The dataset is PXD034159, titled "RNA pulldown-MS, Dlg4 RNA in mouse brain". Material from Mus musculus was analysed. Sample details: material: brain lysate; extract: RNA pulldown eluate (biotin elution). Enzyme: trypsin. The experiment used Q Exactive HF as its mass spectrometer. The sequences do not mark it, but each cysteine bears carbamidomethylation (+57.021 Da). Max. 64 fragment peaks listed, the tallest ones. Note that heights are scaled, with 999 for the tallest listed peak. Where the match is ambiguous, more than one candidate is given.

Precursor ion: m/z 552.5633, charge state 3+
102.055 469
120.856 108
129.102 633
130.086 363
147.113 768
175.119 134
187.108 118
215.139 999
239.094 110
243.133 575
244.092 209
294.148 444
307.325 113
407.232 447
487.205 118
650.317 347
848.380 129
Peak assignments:
| m/z | ion |
|---|---|
| 147.113 | y1 +K |
| 294.148 | y2 +M[Oxidation] |
| 407.232 | y3 +L |
| 650.317 | y5 +NE |
| 243.133 | b2 +LE |
| 487.205 | b4 +ED |
| 129.102 | y1-H2O |
| 130.086 | y1-NH3 |
| 848.380 | y7-CH4SO |
| 215.139 | a2 |
| 244.092 | internal-DQ |
| 102.055 | E immonium |
Best match: LEEDQEDM[Oxidation]NELM[Oxidation]K
Confidence: 99%
Mass error: -1.3 ppm | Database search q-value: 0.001 | Protein's organism: Mus musculus | Measured neutral mass: 1654.668 Da | Order not fixed by the main ion series: L1-E2, E3-D4, Q5-M8, N9-E10